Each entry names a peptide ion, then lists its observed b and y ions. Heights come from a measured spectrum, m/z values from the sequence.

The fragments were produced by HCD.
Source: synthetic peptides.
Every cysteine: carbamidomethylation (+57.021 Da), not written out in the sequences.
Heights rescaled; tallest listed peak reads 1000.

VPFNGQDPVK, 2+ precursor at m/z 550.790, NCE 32
[
147.113 145 = y1
197.128 146 = b2
246.181 24 = y2
343.234 361 = y3
344.197 15 = b3
452.730 19 = y8++
458.261 38 = y4
501.256 1000 = y9++
515.261 11 = b5
586.320 8 = y5
643.341 120 = y6
757.384 344 = y7
758.347 191 = b7
855.400 24 = b8
904.452 371 = y8
954.468 20 = b9
1001.505 120 = y9
]

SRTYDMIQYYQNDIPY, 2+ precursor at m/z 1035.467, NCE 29
[
182.081 12 = y1
279.134 1000 = y2
498.234 15 = b8++
579.766 8 = b9++
623.278 108 = b5
754.319 65 = b6
839.862 15 = b13++
867.403 124 = b7
995.461 185 = b8
1158.525 148 = b9
1321.588 78 = b10
1449.647 16 = b11
1678.717 240 = b13
1791.801 79 = b14
]

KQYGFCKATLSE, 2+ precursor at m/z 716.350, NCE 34
[
148.060 344 = y1
235.092 1000 = y2
257.161 392 = b2
348.177 115 = y3
420.224 268 = b3
449.224 41 = y4
477.246 77 = b4
492.242 107 = b8++
520.261 66 = y5
542.766 170 = b9++
599.308 92 = b10++
624.314 217 = b5
642.824 70 = b11++
648.356 165 = y6
784.345 323 = b6
808.387 132 = y7
912.440 150 = b7
983.477 133 = b8
1012.477 146 = y9
1084.524 109 = b9
1175.540 231 = y10
1197.609 43 = b10
1303.599 38 = y11
]

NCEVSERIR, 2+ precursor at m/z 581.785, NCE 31
[
175.119 1000 = y1
275.081 796 = b2
288.203 184 = y2
330.693 118 = y5++
380.227 503 = y6++
404.123 604 = b3
444.304 170 = y3
444.749 177 = y7++
524.764 439 = y8++
660.379 458 = y5
759.447 412 = y6
875.368 142 = b7
888.490 182 = y7
988.452 149 = b8
]

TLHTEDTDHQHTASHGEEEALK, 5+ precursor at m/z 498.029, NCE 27
[
147.113 372 = y1
215.139 206 = b2
260.197 110 = y2
331.234 166 = y3
349.161 52 = b6++
352.198 243 = b3
388.195 29 = y7++
391.191 42 = y11+++
439.194 100 = b11+++
453.246 54 = b4
456.725 114 = y8++
460.277 54 = y4
500.241 197 = y9++
525.250 356 = y14+++
525.728 49 = b9++
535.759 223 = y10++
563.592 266 = y15+++
582.288 55 = b5
586.283 299 = y11++
589.319 259 = y5
589.757 48 = b10++
597.275 1000 = y16+++
633.273 39 = b17+++
635.617 382 = y17+++
654.813 206 = y12++
658.287 122 = b11++
676.288 137 = b18+++
678.631 117 = y18+++
697.315 230 = b6
712.314 349 = y19+++
719.302 246 = b19+++
742.981 221 = b20+++
775.383 249 = y7
787.845 35 = b14++
]

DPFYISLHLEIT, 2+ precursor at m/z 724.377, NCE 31
[
120.066 148 = y1
213.087 715 = b2
233.150 179 = y2
360.155 1000 = b3
475.276 49 = y4
487.243 234 = b8++
523.219 427 = b4
543.785 61 = b9++
608.306 257 = b10++
612.335 196 = y5
636.303 158 = b5
723.335 46 = b6
725.419 62 = y6
812.451 218 = y7
836.419 38 = b7
925.535 296 = y8
973.478 117 = b8
1086.562 102 = b9
1088.599 320 = y9
1215.604 311 = b10
]

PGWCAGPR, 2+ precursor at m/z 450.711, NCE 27
[
155.081 218 = b2
175.119 40 = y1
272.172 21 = y2
329.193 148 = y3
341.161 119 = b3
373.674 90 = y6++
400.230 208 = y4
501.191 60 = b4
560.261 450 = y5
572.229 17 = b5
746.340 406 = y6
803.362 1000 = y7
]

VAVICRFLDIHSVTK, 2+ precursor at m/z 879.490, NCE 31
[
147.113 68 = y1
171.113 85 = b2
248.160 199 = y2
270.181 108 = b3
347.229 142 = y3
434.261 373 = y4
537.792 49 = b9++
571.320 205 = y5
662.863 389 = b11++
684.404 399 = y6
688.361 24 = y11++
699.397 49 = b6
706.379 663 = b12++
744.903 53 = y12++
755.914 169 = b13++
794.437 40 = y13++
799.431 60 = y7
806.437 200 = b14++
829.956 46 = y14++
846.465 34 = b7
959.549 90 = b8
1059.583 31 = y9
1074.576 1000 = b9
1187.661 403 = b10
1324.719 221 = b11
1375.715 46 = y11
1411.751 64 = b12
1510.820 47 = b13
1611.868 21 = b14
]